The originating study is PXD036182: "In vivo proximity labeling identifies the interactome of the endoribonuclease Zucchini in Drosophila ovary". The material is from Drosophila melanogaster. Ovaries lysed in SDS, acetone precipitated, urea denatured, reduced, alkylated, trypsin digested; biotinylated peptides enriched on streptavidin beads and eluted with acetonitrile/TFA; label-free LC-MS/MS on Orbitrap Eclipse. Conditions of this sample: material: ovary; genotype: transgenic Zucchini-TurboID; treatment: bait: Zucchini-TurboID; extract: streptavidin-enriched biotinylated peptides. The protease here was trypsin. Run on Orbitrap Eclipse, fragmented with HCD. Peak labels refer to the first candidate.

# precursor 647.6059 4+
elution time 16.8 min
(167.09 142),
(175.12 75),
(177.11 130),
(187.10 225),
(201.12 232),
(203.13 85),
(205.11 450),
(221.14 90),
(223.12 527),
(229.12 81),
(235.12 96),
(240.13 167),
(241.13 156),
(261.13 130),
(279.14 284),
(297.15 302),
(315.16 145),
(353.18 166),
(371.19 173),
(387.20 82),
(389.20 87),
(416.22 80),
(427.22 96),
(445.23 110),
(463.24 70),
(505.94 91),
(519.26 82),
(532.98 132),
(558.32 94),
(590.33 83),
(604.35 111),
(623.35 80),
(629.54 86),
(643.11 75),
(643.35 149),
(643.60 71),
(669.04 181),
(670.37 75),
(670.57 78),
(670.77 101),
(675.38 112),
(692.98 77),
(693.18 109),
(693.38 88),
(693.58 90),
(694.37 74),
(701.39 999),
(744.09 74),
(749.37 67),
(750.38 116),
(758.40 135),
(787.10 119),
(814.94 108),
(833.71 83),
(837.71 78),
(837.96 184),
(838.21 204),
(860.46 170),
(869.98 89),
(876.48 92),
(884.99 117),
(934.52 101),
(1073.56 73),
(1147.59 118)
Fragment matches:
604.35,y(5)
675.38,y(6)
860.46,y(8)
590.33,b(10)++
694.37,b(12)++
758.40,b(13)++
505.94,b(13)+++
814.94,b(14)++
643.35,parent-NH3++++
643.60,parent-NH3++++ 13C
Best match: KDTPKYGLIYHAQLVGQASQKNK, probability 90%
Calculated mass: 2586.3918 Da; Intensity explained: 12%; Backbone bonds with an ion: 7 of 22; Precursor neutral mass: 2586.394 Da; Residues the ladder does not order: K1-Y10, H11-A12, G16-Q17, S19-K23